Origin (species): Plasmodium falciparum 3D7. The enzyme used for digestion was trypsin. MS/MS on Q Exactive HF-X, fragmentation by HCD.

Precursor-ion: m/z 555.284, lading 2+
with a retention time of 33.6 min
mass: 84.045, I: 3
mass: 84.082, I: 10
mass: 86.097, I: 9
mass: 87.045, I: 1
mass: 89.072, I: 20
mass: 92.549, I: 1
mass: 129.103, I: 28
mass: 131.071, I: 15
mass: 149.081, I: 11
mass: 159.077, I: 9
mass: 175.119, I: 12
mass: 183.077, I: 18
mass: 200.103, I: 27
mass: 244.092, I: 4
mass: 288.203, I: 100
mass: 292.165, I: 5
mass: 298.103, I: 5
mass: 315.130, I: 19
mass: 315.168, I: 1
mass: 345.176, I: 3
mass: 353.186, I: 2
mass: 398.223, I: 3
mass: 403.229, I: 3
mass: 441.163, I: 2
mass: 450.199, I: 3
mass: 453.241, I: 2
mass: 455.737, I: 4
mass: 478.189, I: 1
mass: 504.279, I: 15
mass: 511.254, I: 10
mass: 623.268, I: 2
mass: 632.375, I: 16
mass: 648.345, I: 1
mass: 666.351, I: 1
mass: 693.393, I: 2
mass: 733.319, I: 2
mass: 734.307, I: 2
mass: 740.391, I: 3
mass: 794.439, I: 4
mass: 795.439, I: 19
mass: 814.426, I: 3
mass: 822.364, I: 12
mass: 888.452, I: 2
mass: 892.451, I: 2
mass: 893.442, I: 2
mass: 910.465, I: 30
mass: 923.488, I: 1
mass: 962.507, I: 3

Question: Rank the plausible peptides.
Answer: AQDYKTDLR - 99%

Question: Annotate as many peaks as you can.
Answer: y1 +R 175.119 | y2 +L 288.203 | y3 +D 403.229 | y4 +T 504.279 | y5 +K 632.375 | y6 +Y 795.439 | y6++ 398.223 | y7 +D 910.465 | y7++ 455.737 | b2 +AQ 200.103 | b3 +D 315.130 | b4 +Y 478.189 | b7 +KTD 822.364 | y7-H2O 892.451 | y7-NH3 893.442 | y8-NH3++ 511.254 | b2-NH3 183.077 | b3-NH3 298.103 | a4 450.199 | int(QD) 244.092 | int(YK) 292.165 | int(KTD) 345.176 | Q-NH3 immonium 84.045 | K-NH3 immonium 84.082 | L/I immonium 86.097